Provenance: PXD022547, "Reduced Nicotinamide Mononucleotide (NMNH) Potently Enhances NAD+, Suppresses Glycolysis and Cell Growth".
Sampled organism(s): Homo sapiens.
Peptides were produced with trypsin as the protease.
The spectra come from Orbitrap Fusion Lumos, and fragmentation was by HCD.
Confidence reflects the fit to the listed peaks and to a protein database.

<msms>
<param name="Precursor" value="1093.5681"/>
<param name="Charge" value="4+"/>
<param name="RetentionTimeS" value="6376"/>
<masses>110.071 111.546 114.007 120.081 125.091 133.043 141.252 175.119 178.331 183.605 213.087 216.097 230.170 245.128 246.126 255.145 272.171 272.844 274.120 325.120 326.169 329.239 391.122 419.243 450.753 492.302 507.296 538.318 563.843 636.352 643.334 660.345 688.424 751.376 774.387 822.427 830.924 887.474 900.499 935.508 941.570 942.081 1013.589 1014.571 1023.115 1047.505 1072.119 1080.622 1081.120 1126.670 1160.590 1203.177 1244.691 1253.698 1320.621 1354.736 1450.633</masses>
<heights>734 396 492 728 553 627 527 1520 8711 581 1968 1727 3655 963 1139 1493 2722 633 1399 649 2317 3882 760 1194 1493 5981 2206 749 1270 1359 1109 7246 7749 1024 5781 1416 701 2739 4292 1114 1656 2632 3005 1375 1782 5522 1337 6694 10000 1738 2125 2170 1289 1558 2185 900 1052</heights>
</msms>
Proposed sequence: (tmt)-VYPVPDLLVIADK(tmt)YDPFTTTNTEC(cam)LC(cam)INPGSFPR (secure)
Modified residues: a TMT 6/10/11-plex tag on the N-terminus, a TMT 6/10/11-plex tag on K13, carbamidomethylation on C24 and carbamidomethylation on C26; Theoretical neutral mass: 4370.2373 Da; Share of listed intensity explained: 73%; Protein: DNA polymerase epsilon subunit 2 (POLE2, P56282); Taxon: Homo sapiens
Interpreted peaks: 120.081: imm. F, 133.043: imm. C(cam), 175.119: y1, 213.087: int. PD, 216.097: int. TN, 230.170: tag ion, 245.128: y4-NH3++, 246.126: int. C(cam)L-CO, 255.145: y2-NH3, 272.171: y2, 274.120: int. C(cam)L, 326.169: int. PDL, 329.239: b1, 419.243: y3, 492.302: b2, 636.352: int. DK(tmt)Y, 660.345: y6, 688.424: b4, 774.387: y7, 887.474: y8, 900.499: b6, 941.570: b13++, 1013.589: b7, 1023.115: b14++, 1047.505: y9, 1080.622: b15++, 1081.120: b15++ isotope, 1126.670: b8, 1160.590: y10, 1244.691: b18-NH3++, 1320.621: y11